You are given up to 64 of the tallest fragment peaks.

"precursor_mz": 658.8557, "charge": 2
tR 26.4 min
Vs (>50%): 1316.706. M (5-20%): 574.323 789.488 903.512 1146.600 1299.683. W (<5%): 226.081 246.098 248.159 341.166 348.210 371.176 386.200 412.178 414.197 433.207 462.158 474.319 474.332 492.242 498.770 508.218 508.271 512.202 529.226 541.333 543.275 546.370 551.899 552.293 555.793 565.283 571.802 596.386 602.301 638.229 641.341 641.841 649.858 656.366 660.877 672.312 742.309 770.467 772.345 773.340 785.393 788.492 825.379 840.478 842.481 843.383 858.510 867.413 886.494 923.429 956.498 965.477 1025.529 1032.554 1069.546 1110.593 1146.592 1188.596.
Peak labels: 1316.706 -> p | 1146.600 -> y10 | 903.512 -> y8 | 565.283 -> y10-NH3²⁺ | 843.383 -> b8 | 248.159 -> y2 | 1069.546 -> b10 | 649.858 -> p-H2O²⁺ | 414.197 -> b4 | 529.226 -> b5 | 508.271 -> y9-NH3²⁺ | 788.492 -> y7 | 474.332 -> y4 | 512.202 -> b5-NH3 | 825.379 -> b8-H2O | 886.494 -> y8-NH3 | 772.345 -> b7 | 770.467 -> y7-H2O | 1032.554 -> y9 | 386.200 -> a4
Best hit: GLNEN[Deamidated]DKALITK - 0.99
Theoretical neutral mass: 1315.6983 Da
Precursor error: -1.1 ppm
Bond coverage: 7 of 11
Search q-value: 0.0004
From protein: succinate dehydrogenase (SAMN05444388_109143, A0A1M5S6G5)
Residues: 381-392
Protein's organism: Flavobacterium johnsoniae

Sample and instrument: The origin of the sample is Flavobacterium johnsoniae. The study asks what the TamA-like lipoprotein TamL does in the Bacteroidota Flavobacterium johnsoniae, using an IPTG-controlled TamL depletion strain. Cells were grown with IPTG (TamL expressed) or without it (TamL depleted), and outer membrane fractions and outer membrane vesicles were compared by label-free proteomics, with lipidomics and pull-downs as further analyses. Sample details: medium: CYE medium. The proteins underwent trypsin digestion. Instrument used: timsTOF Pro.